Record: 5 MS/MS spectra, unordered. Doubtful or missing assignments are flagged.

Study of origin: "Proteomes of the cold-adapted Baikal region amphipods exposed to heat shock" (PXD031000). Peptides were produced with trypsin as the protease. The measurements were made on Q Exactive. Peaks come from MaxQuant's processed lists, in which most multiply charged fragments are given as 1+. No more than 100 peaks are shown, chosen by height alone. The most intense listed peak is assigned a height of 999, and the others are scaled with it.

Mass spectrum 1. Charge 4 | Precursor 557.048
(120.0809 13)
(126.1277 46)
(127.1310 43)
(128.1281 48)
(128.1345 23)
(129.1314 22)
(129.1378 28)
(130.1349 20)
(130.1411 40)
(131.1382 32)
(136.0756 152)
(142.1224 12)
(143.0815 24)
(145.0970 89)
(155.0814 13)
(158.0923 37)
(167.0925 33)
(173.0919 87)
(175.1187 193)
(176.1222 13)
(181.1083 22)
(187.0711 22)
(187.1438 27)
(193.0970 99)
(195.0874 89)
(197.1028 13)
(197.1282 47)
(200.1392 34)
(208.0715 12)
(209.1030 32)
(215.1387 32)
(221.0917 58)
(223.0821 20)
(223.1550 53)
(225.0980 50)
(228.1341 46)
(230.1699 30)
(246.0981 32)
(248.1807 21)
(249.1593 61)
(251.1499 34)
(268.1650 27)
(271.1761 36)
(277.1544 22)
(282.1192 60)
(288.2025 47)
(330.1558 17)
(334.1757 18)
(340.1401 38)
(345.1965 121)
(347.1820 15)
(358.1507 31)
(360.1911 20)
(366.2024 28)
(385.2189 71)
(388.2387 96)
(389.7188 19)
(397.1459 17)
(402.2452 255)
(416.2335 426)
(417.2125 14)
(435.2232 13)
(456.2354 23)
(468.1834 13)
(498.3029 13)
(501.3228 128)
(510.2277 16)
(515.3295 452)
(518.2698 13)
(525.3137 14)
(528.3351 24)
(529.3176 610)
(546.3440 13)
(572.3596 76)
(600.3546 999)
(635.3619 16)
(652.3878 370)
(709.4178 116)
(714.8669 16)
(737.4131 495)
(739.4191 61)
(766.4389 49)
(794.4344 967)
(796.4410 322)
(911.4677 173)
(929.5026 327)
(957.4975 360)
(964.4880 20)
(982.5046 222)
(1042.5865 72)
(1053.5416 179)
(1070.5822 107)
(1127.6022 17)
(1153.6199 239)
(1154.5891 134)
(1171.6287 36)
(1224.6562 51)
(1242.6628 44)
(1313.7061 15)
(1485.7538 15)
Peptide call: unassigned

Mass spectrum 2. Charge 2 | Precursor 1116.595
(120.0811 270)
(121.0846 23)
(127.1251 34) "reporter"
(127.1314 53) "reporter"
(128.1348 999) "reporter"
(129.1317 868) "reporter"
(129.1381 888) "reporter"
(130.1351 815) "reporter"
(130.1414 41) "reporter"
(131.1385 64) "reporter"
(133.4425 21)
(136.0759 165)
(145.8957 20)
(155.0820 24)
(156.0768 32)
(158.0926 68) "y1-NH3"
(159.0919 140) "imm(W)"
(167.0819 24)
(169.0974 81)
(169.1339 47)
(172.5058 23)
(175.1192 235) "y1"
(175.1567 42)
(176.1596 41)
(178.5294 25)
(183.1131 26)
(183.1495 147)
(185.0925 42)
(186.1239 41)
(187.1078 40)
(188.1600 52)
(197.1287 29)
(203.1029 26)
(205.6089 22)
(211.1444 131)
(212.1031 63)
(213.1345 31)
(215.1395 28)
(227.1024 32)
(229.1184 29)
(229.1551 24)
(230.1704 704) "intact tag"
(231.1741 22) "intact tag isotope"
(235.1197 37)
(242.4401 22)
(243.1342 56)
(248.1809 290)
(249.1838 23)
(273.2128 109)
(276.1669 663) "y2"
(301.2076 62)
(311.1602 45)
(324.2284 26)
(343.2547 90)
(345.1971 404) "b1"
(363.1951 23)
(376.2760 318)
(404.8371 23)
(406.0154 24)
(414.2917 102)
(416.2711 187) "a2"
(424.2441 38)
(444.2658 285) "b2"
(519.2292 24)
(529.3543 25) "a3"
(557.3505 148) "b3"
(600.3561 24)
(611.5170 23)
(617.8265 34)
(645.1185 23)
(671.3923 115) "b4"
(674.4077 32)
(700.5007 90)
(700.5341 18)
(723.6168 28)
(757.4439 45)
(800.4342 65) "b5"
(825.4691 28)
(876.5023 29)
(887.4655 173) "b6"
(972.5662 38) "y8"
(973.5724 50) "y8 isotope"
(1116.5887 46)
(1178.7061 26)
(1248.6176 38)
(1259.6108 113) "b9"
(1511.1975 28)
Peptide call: (+229.16)-DVLNESWADLLELIDTR as its M+1 isotope (confidence 0.99)

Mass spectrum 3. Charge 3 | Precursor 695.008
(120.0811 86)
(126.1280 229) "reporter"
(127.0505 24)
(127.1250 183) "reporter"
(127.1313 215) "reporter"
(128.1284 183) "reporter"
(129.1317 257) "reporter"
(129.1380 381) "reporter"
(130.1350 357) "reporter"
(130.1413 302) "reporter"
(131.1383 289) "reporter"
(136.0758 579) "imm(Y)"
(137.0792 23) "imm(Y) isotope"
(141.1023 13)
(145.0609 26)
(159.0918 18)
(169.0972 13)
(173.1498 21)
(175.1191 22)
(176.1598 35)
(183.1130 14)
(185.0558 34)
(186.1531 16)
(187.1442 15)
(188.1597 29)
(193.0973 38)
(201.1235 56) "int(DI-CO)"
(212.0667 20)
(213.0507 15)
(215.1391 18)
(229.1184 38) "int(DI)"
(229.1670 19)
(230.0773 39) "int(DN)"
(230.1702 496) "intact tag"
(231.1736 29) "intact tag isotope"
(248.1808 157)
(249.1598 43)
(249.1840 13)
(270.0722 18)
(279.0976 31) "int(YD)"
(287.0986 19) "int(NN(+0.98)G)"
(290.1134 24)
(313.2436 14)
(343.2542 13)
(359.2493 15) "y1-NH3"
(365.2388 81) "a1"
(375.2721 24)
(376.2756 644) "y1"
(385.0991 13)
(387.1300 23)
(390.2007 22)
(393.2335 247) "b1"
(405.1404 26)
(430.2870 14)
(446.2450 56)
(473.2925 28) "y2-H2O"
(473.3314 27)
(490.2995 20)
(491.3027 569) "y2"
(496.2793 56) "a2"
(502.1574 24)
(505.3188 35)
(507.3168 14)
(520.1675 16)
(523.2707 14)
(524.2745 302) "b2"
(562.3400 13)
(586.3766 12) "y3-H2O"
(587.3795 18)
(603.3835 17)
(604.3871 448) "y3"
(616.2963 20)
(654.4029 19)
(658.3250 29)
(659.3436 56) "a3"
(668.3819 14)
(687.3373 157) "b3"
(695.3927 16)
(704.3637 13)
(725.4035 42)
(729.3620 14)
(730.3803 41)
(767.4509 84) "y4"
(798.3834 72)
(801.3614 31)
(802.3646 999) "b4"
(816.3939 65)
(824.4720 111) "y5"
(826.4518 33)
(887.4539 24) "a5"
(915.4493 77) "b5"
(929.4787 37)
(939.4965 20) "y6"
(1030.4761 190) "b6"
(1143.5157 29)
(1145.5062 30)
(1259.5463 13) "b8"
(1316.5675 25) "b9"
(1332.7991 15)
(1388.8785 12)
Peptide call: (+229.16)-YMYDIDNN(+0.98)GYLDK(+229.16) (confidence 0.85); or (+229.16)-YMYDIDN(+0.98)NGYLDK(+229.16) (confidence 0.10)

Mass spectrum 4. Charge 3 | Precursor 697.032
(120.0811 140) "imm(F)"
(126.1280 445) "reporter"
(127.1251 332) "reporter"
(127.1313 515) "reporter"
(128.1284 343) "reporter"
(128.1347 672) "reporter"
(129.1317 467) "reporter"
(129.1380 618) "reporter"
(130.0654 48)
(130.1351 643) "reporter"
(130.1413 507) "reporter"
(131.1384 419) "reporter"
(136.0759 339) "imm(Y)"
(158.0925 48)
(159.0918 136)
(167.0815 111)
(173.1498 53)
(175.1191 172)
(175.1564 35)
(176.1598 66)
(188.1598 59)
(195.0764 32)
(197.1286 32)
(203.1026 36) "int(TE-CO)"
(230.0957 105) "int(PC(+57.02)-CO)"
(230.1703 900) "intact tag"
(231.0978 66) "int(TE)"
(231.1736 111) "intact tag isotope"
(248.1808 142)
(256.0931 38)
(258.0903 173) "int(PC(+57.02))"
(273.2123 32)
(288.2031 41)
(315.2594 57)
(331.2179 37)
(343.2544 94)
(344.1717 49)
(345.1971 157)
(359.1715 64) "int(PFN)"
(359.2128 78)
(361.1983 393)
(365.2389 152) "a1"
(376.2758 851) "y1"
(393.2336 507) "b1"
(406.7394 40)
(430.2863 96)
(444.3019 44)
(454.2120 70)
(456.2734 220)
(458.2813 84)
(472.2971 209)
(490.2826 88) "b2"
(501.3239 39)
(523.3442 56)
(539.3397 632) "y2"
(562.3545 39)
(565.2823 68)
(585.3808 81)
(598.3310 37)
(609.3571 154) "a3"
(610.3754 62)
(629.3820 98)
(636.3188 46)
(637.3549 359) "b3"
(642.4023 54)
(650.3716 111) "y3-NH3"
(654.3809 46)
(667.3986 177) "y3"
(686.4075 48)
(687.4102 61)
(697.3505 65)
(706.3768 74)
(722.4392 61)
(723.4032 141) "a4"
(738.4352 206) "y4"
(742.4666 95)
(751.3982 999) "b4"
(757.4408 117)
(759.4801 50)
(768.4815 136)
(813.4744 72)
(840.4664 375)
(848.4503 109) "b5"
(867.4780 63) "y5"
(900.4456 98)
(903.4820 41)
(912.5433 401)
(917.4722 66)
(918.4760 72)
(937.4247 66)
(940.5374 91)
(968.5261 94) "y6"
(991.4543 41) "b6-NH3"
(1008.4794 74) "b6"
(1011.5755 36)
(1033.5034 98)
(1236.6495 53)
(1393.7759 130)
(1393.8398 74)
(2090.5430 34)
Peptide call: (+229.16)-YPFNPC(+57.02)LTEAQYK(+229.16) (confidence 0.99)

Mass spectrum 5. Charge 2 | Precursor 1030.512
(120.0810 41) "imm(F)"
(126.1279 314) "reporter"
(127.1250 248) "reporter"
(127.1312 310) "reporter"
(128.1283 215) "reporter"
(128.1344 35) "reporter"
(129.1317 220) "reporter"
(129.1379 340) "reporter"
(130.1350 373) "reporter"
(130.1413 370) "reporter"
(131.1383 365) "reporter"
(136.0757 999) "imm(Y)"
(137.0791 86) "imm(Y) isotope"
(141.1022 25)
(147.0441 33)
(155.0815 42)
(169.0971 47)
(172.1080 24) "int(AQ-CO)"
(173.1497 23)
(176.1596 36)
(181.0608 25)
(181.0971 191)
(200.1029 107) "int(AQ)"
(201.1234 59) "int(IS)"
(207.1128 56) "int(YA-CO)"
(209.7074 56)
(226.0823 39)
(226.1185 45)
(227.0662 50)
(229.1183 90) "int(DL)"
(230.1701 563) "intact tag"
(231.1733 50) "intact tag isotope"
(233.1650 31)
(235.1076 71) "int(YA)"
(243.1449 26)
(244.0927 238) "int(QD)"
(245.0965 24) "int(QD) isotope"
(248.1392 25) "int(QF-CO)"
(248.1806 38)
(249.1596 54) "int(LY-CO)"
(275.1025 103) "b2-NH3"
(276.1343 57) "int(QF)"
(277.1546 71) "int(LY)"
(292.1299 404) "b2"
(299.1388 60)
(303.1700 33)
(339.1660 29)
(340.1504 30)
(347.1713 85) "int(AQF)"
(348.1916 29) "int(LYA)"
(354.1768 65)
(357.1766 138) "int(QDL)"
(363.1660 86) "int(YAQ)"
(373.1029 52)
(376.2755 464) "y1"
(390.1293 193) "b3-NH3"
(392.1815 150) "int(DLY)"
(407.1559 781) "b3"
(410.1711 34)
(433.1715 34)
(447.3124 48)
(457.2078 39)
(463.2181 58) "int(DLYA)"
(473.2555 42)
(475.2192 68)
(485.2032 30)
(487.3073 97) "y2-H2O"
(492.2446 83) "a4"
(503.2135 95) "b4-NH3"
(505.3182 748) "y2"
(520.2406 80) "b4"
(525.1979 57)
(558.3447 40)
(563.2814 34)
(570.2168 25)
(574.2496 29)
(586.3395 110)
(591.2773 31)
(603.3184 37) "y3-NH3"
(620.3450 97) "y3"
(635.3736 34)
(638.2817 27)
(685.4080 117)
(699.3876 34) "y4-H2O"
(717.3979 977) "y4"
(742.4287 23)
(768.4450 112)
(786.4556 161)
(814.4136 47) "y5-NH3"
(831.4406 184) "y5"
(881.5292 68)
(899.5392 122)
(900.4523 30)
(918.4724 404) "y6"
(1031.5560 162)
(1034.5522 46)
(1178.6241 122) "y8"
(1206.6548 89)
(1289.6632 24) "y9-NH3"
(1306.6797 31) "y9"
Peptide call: YQDLYAQFISNPDEK(+229.16) (confidence 0.99)